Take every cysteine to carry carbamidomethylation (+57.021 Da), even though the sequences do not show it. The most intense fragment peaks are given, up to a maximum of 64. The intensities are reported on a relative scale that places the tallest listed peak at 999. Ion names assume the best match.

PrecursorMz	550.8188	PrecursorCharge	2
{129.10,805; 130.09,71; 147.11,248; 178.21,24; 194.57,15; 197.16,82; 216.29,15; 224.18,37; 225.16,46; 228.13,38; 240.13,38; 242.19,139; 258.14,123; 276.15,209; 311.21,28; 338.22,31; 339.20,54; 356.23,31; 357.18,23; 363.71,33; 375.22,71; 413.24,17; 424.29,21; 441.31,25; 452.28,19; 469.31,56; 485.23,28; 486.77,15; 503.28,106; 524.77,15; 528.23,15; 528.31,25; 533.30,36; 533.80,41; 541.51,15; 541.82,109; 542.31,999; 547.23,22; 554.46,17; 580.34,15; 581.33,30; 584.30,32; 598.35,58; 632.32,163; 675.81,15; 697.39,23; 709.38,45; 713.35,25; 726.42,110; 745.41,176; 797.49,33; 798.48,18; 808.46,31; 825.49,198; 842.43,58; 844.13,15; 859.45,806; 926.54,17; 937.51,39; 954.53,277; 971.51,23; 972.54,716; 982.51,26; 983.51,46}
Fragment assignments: [(129.10, "y1-H2O"), (130.09, "y1-NH3"), (147.11, "y1"), (224.18, "b2-H2O"), (225.16, "b2-NH3"), (228.13, "internal LN"), (242.19, "b2"), (258.14, "y2-H2O"), (276.15, "y2"), (338.22, "b3-H2O"), (339.20, "b3-NH3"), (356.23, "b3"), (357.18, "internal NLE"), (363.71, "b6^2"), (375.22, "y3"), (413.24, "b7^2"), (441.31, "a4"), (452.28, "b4-NH3"), (469.31, "b4"), (485.23, "internal NLEQ"), (486.77, "y8^2"), (503.28, "y4"), (542.31, "p-NH3^2"), (580.34, "b5-H2O"), (581.33, "b5-NH3"), (598.35, "b5"), (632.32, "y5"), (709.38, "b6-NH3"), (726.42, "b6"), (745.41, "y6"), (808.46, "b7-NH3"), (825.49, "b7"), (842.43, "y7-NH3"), (859.45, "y7"), (937.51, "b8-NH3"), (954.53, "b8"), (972.54, "y8")]
Best hit: KLNLEQVEK
Confidence in the match: 0.99
Molecular formula: C48H85N13O16 | Theoretical neutral mass: 1099.6237 Da | Backbone bonds with an ion: 8 of 8 | Precursor neutral mass: 1099.623 Da

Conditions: Spectra were acquired by HCD fragmentation. Source: synthetic peptides.